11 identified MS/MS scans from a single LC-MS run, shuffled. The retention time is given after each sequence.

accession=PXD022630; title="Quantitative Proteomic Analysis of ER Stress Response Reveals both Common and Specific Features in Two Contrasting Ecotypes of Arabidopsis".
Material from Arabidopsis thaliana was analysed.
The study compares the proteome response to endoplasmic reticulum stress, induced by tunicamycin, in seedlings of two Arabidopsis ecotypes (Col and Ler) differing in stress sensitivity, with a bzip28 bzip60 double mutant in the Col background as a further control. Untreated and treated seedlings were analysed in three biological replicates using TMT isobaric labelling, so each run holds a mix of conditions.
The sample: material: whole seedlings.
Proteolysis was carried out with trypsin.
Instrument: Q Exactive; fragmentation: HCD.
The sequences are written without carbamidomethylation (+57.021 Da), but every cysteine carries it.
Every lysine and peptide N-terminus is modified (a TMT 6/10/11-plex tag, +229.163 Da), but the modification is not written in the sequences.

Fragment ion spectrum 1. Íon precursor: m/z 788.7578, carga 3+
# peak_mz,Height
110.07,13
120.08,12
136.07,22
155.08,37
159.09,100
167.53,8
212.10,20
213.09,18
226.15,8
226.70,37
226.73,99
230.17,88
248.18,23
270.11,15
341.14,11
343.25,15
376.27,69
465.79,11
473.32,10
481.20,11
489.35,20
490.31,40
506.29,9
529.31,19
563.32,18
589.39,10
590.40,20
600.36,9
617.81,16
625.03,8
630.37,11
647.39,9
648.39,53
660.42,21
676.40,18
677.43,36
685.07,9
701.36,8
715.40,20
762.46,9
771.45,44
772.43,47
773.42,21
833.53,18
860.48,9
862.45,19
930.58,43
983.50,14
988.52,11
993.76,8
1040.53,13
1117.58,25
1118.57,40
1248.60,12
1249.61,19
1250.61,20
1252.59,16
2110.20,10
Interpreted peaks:
  376.27 y1 +K
  489.35 y2 +L
  590.40 y3 +T
  677.43 y4 +S
  833.53 y6 +GV
  930.58 y7 +P
  465.79 y7^2
  343.25 b1 +L
  490.31 b2 +F
  648.39 b4 +GT
  988.52 b7 +PNE
  1117.58 b8 +E
  1248.60 b9 +M
  660.42 y4-NH3
  630.37 b4-H2O
  341.14 int(PNE)
  120.08 imm. F
  159.09 imm. W
  230.17 whole tag
Proposed peptide: LFGTPNEEMWPGVSTLK
Chance of being right: 0.99
Recorded at 46.9 min

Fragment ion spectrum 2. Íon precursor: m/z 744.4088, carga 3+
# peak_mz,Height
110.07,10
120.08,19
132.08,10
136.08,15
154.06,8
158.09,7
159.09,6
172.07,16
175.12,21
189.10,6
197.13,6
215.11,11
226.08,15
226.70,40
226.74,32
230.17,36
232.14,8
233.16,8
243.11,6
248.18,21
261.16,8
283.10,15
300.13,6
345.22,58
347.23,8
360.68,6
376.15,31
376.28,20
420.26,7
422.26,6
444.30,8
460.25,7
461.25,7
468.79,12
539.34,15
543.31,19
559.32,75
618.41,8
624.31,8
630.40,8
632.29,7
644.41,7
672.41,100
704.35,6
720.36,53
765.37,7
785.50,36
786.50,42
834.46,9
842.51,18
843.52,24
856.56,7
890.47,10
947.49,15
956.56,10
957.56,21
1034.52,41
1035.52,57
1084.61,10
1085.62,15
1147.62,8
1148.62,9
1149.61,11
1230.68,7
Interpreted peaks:
  175.12 y1 +R
  232.14 y2 +G
  345.22 y3 +I
  460.25 y4 +D
  720.36 y6 +PY
  360.68 y6^2
  890.47 y8 +GI
  947.49 y9 +G
  1034.52 y10 +S
  1147.62 y11 +I
  444.30 b2 +TL
  559.32 b3 +D
  672.41 b4 +L
  785.50 b5 +I
  842.51 b6 +G
  956.56 b7 +N
  1084.61 b8 +Q
  158.09 y1-NH3
  215.11 y2-NH3
  644.41 a4
  172.07 int(GN)
  243.11 int(NQ)
  300.13 int(GNQ)
  376.15 int(PYD)
  136.08 imm. Y
  230.17 whole tag
  1148.62 y11 iso1
  1149.61 y11 iso2
Proposed peptide: TLDLIGNQISGGIPYDIGR
Chance of being right: 0.99
Recorded at 43.0 min

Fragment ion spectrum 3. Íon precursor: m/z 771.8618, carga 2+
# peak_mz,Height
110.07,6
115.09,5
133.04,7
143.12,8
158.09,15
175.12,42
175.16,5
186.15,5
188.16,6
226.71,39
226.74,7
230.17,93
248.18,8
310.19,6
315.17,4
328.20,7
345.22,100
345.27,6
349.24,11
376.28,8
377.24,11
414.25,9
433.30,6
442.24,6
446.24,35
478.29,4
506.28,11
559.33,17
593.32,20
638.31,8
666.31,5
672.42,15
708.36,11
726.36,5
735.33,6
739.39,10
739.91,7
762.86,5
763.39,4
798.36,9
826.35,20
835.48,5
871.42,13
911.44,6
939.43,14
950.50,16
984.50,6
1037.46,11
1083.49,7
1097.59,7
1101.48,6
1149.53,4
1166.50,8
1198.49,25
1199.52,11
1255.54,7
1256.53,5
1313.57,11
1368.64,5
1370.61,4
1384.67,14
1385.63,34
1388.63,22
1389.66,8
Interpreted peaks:
  175.12 y1 +R
  345.22 y3 +GL
  1037.46 y9
  1166.50 y10 +E
  377.24 b1 +F
  506.28 b2 +E
  666.31 b3 +C
  826.35 b4 +C
  939.43 b5 +L
  1083.49 b7 +SG
  1198.49 b8 +D
  1255.54 b9 +G
  1368.64 b10 +L
  158.09 y1-NH3
  328.20 y3-NH3
  442.24 y4-H2O
  349.24 a1
  478.29 a2
  638.31 a3
  798.36 a4
  911.44 a5
  762.86 p-H2O^2
  133.04 imm. C(cam)
  230.17 whole tag
  1199.52 b8 iso1
  1256.53 b9 iso1
Proposed peptide: FECCLSGDGLR
Chance of being right: 0.99
Recorded at 21.2 min

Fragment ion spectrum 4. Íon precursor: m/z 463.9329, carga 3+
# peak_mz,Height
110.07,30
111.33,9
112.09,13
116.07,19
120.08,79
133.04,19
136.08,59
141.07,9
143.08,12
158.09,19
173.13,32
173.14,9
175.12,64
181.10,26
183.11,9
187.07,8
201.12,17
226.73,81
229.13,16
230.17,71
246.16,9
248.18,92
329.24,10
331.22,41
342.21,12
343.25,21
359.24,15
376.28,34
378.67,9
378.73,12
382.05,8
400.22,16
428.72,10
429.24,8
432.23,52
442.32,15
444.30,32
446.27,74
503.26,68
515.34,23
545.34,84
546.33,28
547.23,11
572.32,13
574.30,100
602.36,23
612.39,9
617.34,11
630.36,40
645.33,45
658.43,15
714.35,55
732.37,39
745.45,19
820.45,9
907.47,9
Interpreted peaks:
  175.12 y1 +R
  246.16 y2 +A
  359.24 y3 +L
  446.27 y4 +S
  545.34 y5 +V
  658.43 y6 +L
  745.45 y7 +S
  432.23 b2 +SD
  503.26 b3 +A
  574.30 b4 +A
  645.33 b5 +A
  732.37 b6 +S
  158.09 y1-NH3
  229.13 y2-NH3
  342.21 y3-NH3
  429.24 y4-NH3
  714.35 b6-H2O
  617.34 a5
  143.08 int(AA)
  173.13 int(SL-CO)
  183.11 int(SL-H2O)
  187.07 int(DA)
  201.12 int(SL)
  112.09 imm. R-NH3
  230.17 whole tag
Proposed peptide: SDAAASLVSLAR
Chance of being right: 0.99
Recorded at 27.3 min

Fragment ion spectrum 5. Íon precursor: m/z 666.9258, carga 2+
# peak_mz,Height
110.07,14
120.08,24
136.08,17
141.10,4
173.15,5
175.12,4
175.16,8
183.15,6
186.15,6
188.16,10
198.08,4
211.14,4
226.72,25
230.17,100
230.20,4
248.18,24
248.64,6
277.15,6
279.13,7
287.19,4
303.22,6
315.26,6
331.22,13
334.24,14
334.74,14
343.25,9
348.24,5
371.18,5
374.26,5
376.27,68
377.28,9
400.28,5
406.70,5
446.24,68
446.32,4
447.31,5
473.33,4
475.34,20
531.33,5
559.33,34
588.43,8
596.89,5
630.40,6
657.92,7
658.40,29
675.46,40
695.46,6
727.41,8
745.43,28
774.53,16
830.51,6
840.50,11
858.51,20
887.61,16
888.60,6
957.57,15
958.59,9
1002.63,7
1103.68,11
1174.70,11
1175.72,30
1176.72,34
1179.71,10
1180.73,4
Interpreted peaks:
  376.27 y1 +K
  475.34 y2 +V
  588.43 y3 +L
  675.46 y4 +S
  774.53 y5 +V
  887.61 y6 +L
  1002.63 y7 +D
  331.22 b1 +T
  446.24 b2 +D
  559.33 b3 +L
  658.40 b4 +V
  745.43 b5 +S
  858.51 b6 +L
  957.57 b7 +V
  727.41 b5-H2O
  840.50 b6-H2O
  303.22 a1
  531.33 a3
  630.40 a4
  830.51 a6
  657.92 p-H2O^2
  230.17 whole tag
  377.28 y1 iso1
  888.60 y6 iso1
  958.59 b7 iso1
Proposed peptide: TDLVSLVK
Chance of being right: 0.99
Recorded at 33.2 min

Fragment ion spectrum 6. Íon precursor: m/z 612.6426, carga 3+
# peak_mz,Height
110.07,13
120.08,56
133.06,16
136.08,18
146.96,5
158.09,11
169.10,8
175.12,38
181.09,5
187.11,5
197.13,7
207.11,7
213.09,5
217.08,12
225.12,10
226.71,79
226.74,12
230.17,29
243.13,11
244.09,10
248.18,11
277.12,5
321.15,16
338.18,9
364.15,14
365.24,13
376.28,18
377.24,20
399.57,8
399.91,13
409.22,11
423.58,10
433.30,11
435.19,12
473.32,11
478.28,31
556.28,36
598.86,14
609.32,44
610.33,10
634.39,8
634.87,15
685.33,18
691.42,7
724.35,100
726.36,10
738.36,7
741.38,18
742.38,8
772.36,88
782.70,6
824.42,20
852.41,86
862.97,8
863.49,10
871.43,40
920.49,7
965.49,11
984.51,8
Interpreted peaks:
  175.12 y1 +R
  338.18 y2 +Y
  409.22 y3 +A
  556.28 y4 +F
  685.33 y5 +E
  772.36 y6 +S
  871.43 y7 +V
  984.51 y8 +L
  377.24 b1 +F
  478.28 b2 +T
  609.32 b3 +M
  724.35 b4 +D
  852.41 b5 +Q
  965.49 b6 +L
  158.09 y1-NH3
  321.15 y2-NH3
  824.42 a5
  169.10 int(VS-H2O)
  187.11 int(VS)
  217.08 int(SE)
  244.09 int(DQ)
  277.12 int(EF)
  364.15 int(SEF)
  435.19 int(SEFA)
  120.08 imm. F
  136.08 imm. Y
  230.17 whole tag
  610.33 b3 iso1
Proposed peptide: FTMDQLVSEFAYR
Chance of being right: 0.99
Recorded at 48.1 min

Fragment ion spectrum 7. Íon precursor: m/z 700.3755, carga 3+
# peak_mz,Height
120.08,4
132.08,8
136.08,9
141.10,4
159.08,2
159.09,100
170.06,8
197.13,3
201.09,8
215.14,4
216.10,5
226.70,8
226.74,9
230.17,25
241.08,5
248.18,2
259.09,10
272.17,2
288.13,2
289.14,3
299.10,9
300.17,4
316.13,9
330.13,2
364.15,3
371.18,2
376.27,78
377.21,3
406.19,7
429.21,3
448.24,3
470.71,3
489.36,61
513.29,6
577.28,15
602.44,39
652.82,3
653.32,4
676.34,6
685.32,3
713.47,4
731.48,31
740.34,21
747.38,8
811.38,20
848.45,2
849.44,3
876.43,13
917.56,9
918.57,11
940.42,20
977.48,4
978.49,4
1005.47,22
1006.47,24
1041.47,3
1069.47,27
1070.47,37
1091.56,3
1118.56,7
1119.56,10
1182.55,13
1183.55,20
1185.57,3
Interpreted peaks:
  376.27 y1 +K
  489.36 y2 +L
  602.44 y3 +L
  731.48 y4 +E
  917.56 y5 +W
  377.21 b1 +M(+15.99)
  448.24 b2 +A
  577.28 b3 +E
  740.34 b4 +Y
  811.38 b5 +A
  940.42 b6 +E
  1069.47 b7 +E
  1182.55 b8 +L
  713.47 y4-H2O
  513.29 b3-CH4SO
  676.34 b4-CH4SO
  747.38 b5-CH4SO
  876.43 b6-CH4SO
  1005.47 b7-CH4SO
  1118.56 b8-CH4SO
  1041.47 a7
  201.09 int(AE)
  241.08 int(EE-H2O)
  259.09 int(EE)
  272.17 int(LW-CO)
  288.13 int(WE-CO)
  300.17 int(LW)
  316.13 int(WE)
  330.13 int(AEE)
  364.15 int(AEY)
  429.21 int(ELW)
  136.08 imm. Y
  159.09 imm. W
  230.17 whole tag
  1006.47 b7-CH4SO iso1
Proposed peptide: M(+15.99)AEYAEELWELLK
Chance of being right: 0.99
Recorded at 54.4 min

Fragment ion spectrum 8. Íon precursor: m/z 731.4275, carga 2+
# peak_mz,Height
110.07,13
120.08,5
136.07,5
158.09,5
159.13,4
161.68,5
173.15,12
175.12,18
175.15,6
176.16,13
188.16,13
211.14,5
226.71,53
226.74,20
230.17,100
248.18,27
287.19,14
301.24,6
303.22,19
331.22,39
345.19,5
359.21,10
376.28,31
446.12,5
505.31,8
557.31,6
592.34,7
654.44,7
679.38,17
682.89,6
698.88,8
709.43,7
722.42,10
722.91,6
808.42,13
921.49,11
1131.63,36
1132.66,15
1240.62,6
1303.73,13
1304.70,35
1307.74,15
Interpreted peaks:
  376.28 y1 +K
  505.31 y2 +E
  592.34 y3 +S
  679.38 y4 +S
  808.42 y5 +E
  921.49 y6 +L
  1131.63 y8 +PL
  331.22 b1 +T
  654.44 b4 +PLL
  557.31 y8-H2O^2
  303.22 a1
  722.42 p-H2O^2
  722.91 p-NH3^2
  230.17 whole tag
Proposed peptide: TPLLESSEK
Chance of being right: 0.99
Recorded at 20.0 min

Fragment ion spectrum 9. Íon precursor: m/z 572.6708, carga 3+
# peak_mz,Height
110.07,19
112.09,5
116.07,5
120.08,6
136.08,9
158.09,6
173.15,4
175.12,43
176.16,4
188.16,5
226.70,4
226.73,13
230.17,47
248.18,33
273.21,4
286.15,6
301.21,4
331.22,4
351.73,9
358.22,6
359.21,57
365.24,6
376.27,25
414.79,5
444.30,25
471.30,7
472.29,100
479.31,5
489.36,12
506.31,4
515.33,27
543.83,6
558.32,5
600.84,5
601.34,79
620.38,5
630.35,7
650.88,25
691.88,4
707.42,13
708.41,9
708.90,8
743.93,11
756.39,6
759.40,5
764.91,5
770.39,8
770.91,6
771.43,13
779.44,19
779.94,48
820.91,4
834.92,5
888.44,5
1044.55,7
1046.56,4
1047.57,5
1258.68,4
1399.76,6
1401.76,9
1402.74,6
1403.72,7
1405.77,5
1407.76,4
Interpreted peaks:
  175.12 y1 +R
  515.33 y4 +VLQ
  630.35 y5 +D
  759.40 y6 +E
  888.44 y7 +E
  708.41 y10^2 +GLK
  301.21 b1 +A
  358.22 b2 +G
  414.79 b4^2 +LK
  479.31 b5^2 +E
  543.83 b6^2 +E
  601.34 b7^2 +D
  650.88 b8^2 +V
  707.42 b9^2 +L
  158.09 y1-NH3
  286.15 y2-NH3
  273.21 a1
  112.09 imm. R-NH3
  230.17 whole tag
  708.90 y10^2 iso1
Proposed peptide: AGLKEEDVLQR
Chance of being right: 0.99
Recorded at 15.8 min

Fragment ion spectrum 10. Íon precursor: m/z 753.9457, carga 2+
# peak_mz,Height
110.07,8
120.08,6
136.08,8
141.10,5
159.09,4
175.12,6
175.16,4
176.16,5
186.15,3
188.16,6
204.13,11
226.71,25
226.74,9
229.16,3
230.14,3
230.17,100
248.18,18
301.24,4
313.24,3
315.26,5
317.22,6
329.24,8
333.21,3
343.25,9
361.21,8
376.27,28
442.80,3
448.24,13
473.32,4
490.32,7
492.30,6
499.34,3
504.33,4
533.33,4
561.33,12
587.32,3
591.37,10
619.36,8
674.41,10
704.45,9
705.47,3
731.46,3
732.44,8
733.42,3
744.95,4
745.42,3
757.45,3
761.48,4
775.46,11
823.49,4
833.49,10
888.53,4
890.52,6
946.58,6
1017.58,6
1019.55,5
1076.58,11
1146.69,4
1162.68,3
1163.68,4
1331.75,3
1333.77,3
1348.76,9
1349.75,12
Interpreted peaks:
  376.27 y1 +K
  490.32 y2 +N
  619.36 y3 +E
  732.44 y4 +I
  833.49 y5 +T
  946.58 y6 +L
  1146.69 y8 +SI
  361.21 b1 +M
  448.24 b2 +S
  561.33 b3 +I
  674.41 b4 +L
  775.46 b5 +T
  888.53 b6 +I
  1017.58 b7 +E
  757.45 b5-H2O
  333.21 a1
  533.33 a3
  744.95 p-H2O^2
  230.17 whole tag
Proposed peptide: MSILTIENK
Chance of being right: 0.99
Recorded at 33.1 min

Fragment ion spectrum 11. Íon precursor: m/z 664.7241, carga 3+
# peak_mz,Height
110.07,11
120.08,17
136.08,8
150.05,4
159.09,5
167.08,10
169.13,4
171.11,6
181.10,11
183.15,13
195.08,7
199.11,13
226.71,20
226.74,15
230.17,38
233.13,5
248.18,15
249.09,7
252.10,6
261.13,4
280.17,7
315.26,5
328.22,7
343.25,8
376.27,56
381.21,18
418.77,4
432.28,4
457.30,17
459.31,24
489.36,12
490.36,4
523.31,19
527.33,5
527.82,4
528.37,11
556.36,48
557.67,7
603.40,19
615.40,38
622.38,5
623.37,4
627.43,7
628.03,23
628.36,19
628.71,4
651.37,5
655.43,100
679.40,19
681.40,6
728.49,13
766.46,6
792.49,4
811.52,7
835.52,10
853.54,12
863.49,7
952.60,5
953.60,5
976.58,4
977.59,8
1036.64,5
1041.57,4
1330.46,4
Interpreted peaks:
  376.27 y1 +K
  523.31 y2 +M(+15.99)
  622.38 y3 +V
  679.40 y4 +G
  343.25 b1 +L
  457.30 b2 +N
  556.36 b3 +V
  655.43 b4 +V
  853.54 b6 +PT
  952.60 b7 +V
  459.31 y2-CH4SO
  615.40 y4-CH4SO
  728.49 y5-CH4SO
  835.52 b6-H2O
  315.26 a1
  528.37 a3
  627.43 a4
  230.17 whole tag
  623.37 y3 iso1
  953.60 b7 iso1
Proposed peptide: LNVVPTVTM(+15.99)LGVM(+15.99)K
Chance of being right: 0.99
Recorded at 38.6 min